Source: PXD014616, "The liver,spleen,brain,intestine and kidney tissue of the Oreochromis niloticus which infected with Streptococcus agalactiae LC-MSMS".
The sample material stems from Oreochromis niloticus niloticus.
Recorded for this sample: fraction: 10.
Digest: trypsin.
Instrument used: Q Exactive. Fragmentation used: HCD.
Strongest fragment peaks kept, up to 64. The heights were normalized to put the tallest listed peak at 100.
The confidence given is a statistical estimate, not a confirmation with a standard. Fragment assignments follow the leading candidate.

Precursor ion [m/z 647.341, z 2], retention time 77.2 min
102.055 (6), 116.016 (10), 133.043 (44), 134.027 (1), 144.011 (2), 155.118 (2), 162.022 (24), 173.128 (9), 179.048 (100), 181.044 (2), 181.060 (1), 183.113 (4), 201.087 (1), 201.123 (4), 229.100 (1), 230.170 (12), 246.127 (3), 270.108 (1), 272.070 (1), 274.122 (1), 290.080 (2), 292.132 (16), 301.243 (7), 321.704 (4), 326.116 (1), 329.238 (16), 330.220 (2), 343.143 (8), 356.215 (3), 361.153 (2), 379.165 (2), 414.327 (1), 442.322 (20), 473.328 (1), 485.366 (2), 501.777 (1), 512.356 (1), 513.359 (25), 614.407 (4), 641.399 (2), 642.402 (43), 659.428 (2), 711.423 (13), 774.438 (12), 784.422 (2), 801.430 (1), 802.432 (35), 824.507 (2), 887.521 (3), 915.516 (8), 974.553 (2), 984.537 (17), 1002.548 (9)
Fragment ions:
179.048 → y1 +C[+57.0215]
292.132 → y2 +L
379.165 → y3 +S
329.238 → b1 +[+229.1629]-V
442.322 → b2 +L
513.359 → b3 +A
642.402 → b4 +E
802.432 → b5 +C[+57.0215]
915.516 → b6 +I
1002.548 → b7 +S
274.122 → y2-H2O
361.153 → y3-H2O
784.422 → b5-H2O
984.537 → b7-H2O
301.243 → a1
414.327 → a2
485.366 → a3
614.407 → a4
774.438 → a5
887.521 → a6
974.553 → a7
173.128 → IS-CO internal
183.113 → IS-H2O internal
201.087 → AE internal
201.123 → IS internal
272.070 → EC[+57.0215]-H2O internal
290.080 → EC[+57.0215] internal
102.055 → imm E
133.043 → imm C(cam)
230.170 → tag ion
Peptide matches:
#1 [+229.1629]-VLAEC[+57.0215]ISLC[+57.0215] - confident, 99%
Modified residues: a TMT 6/10/11-plex tag on the N-terminus, carbamidomethylation on C5 and carbamidomethylation on C9 | Elemental formula: C52[13C]4H97N12[15N]O17S2 | Theoretical neutral mass: 1292.6671 Da | Cleavages seen: 8 of 8 | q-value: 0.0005 | Protein: Hemoglobin subunit epsilon 1 (HBE1, A0A669B8U4) | Observed mass: 1292.667 Da | Cleavage: one end was not made by the enzyme | Residues whose order the peaks leave open: none